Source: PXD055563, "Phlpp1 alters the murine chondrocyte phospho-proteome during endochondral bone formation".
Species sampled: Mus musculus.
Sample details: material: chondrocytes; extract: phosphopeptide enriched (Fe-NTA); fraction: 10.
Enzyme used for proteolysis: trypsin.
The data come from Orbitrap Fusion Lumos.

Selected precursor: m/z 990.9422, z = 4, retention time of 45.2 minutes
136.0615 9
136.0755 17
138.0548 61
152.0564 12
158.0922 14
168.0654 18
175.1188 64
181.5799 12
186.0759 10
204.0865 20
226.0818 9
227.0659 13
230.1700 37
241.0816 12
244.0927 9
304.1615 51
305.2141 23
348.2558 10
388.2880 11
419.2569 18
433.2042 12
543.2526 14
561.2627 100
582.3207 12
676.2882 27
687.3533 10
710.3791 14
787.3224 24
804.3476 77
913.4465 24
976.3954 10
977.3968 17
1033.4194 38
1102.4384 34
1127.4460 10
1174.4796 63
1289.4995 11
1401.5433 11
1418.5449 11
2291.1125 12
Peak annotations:
175.1188 → y1 +R
304.1615 → y2 +E
433.2042 → y3 +E
561.2627 → y4 +Q
676.2882 → y5 +D
804.3476 → y6 +Q
976.3954 → y8 +GD
1033.4194 → y9 +G
158.0922 → y1-NH3
543.2526 → y4-H2O
787.3224 → y6-NH3
1102.4384 → y10-H3PO4
244.0927 → int(DQ)
305.2141 → intact tag
Putative IDs:
#1 (tmtpro)-EK(tmtpro)EK(tmtpro)EEEEEEEDEDAS(ph)GGDQDQEER (90%)
Modified residues: a TMTpro tag on the N-terminus, a TMTpro tag on K2, a TMTpro tag on K4 and phosphorylation on S16
Molecular formula: C138[13C]21H250N35[15N]6O73P
Calculated monoisotopic mass: 3959.7375 Da
Precursor mass error: +0.6 ppm
Intensity explained: 52%
Bonds covered: 8 of 24